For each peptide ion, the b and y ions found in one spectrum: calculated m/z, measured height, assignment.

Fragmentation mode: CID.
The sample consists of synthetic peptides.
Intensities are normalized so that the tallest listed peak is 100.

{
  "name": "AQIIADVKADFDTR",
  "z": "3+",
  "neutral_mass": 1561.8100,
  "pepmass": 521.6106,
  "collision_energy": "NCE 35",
  "ms2": [[175.119, 3, "y1"], [196.100, 1, "y3++"], [200.103, 10, "b2"], [276.167, 8, "y2"], [313.187, 6, "b3"], [327.148, 1, "y5++"], [391.194, 3, "y3"], [420.253, 5, "b8++"], [426.271, 5, "b4"], [426.714, 5, "y7++"], [455.771, 3, "b9++"], [476.248, 17, "y8++"], [497.308, 22, "b5"], [513.285, 68, "b10++"], [533.762, 3, "y9++"], [538.262, 1, "y4"], [569.280, 15, "y10++"], [586.819, 1, "b11++"], [612.335, 4, "b6"], [625.822, 27, "y11++"], [644.333, 15, "b12++"], [653.289, 2, "y5"], [682.364, 100, "y12++"], [711.404, 2, "b7"], [724.326, 3, "y6"], [746.394, 1, "y13++"], [839.499, 29, "b8"], [852.421, 1, "y7"], [910.536, 1, "b9"], [951.489, 1, "y8"], [1025.563, 1, "b10"], [1137.553, 1, "y10"]]
}

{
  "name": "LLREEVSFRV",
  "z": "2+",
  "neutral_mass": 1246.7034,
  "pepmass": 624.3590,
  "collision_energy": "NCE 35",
  "ms2": [[227.175, 3, "b2"], [274.187, 1, "y2"], [304.182, 1, "y5++"], [321.184, 1, "b5++"], [383.277, 16, "b3"], [414.235, 3, "b7++"], [421.256, 5, "y3"], [433.224, 2, "y7++"], [487.769, 1, "b8++"], [508.288, 32, "y4"], [511.275, 17, "y8++"], [512.319, 12, "b4"], [565.819, 73, "b9++"], [567.817, 13, "y9++"], [607.356, 100, "y5"], [641.362, 37, "b5"], [736.399, 17, "y6"], [740.430, 22, "b6"], [827.462, 14, "b7"], [865.441, 25, "y7"], [974.531, 15, "b8"], [1021.543, 1, "y8"], [1130.632, 1, "b9"], [1134.627, 1, "y9"]]
}

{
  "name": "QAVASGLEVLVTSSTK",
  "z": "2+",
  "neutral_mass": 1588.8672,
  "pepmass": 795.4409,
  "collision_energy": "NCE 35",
  "ms2": [[248.160, 2, "y2"], [299.171, 17, "b3"], [335.193, 12, "y3"], [370.208, 8, "b4"], [422.225, 38, "y4"], [457.241, 9, "b5"], [482.271, 1, "y9++"], [514.262, 4, "b6"], [523.272, 82, "y5"], [538.814, 1, "y10++"], [567.324, 3, "y11++"], [610.840, 18, "y12++"], [622.341, 76, "y6"], [627.346, 13, "b7"], [646.359, 10, "y13++"], [695.893, 7, "y14++"], [731.412, 4, "y15++"], [735.425, 79, "y7"], [756.389, 13, "b8"], [834.493, 52, "y8"], [855.457, 18, "b9"], [963.536, 93, "y9"], [968.541, 31, "b10"], [1067.609, 28, "b11"], [1076.620, 32, "y10"], [1133.641, 94, "y11"], [1168.657, 18, "b12"], [1220.673, 100, "y12"], [1255.689, 5, "b13"], [1291.710, 88, "y13"], [1342.721, 1, "b14"], [1390.779, 36, "y14"], [1443.769, 2, "b15"], [1461.816, 5, "y15"]]
}